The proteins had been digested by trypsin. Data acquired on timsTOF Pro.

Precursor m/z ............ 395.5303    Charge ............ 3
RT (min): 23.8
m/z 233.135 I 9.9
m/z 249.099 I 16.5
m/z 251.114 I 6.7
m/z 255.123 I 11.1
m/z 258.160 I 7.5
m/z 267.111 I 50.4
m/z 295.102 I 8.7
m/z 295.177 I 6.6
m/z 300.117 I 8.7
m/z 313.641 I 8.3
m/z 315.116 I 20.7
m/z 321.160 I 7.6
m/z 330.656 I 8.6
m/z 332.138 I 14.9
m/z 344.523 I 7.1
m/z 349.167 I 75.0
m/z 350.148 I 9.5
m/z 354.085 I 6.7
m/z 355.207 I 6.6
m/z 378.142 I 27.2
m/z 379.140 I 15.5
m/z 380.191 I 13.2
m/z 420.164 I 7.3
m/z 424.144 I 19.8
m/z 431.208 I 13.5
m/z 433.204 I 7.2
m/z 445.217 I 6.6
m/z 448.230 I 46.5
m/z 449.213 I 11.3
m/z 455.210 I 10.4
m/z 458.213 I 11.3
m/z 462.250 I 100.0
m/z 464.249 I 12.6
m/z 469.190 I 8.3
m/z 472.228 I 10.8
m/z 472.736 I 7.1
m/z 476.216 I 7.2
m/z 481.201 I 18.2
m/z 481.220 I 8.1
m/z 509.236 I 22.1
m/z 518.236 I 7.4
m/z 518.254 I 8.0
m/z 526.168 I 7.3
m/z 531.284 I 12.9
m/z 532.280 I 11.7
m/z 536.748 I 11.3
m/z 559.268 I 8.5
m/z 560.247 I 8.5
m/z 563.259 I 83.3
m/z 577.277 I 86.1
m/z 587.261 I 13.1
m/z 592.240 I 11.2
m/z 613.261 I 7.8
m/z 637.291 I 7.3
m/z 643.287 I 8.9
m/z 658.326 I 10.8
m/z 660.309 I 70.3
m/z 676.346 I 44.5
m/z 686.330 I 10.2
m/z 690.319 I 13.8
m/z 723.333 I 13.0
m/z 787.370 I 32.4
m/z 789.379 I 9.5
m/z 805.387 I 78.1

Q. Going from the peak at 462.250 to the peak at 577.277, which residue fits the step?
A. A gap of 115.027 fits aspartate (D), residue mass 115.027.

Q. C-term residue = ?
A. R (arginine).

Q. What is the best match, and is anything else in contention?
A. LEHEVDLC(pam)R
Conf.: very high
Alternatives: -

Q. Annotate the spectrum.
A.
y2 +C(pam)R	349.167
y3 +L	462.250
y4 +D	577.277
y5 +V	676.346
y6 +E	805.387
b3 +LEH	380.191
b4 +E	509.236
b4(2+)	255.123
b6 +VD	723.333
y2-17	332.138
y4-18	559.268
y4-17	560.247
int EH-18	249.099
int EH	267.111
int HEVD	481.201

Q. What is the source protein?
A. E3 ubiquitin-protein ligase HUWE1 (HUWE1, Q7Z6Z7), residues 460 to 468.

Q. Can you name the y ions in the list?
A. y2, y3, y4, y5 and y6.

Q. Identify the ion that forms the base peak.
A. That peak, m/z 462.250, is y3: the last 3 residues (LCR), charge 1+.